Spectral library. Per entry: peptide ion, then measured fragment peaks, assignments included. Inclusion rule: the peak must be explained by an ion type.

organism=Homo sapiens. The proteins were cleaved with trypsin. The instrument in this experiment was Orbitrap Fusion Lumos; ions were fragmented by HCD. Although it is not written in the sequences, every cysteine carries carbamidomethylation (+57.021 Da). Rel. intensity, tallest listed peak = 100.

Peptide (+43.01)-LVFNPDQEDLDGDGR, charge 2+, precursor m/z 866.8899
120.081=55[immonium F]  129.102=65[a1]  157.097=63[b1]  175.119=29[y1]  232.141=51[y2]
256.166=72[b2]  404.189=55[y4]  608.758=28[y11(2+)]  632.301=29[y6]  747.326=20[y7]
876.373=18[y8]  1004.426=30[y9]  1216.509=100[y11]  1330.547=23[y12]
Chance of being right: 90%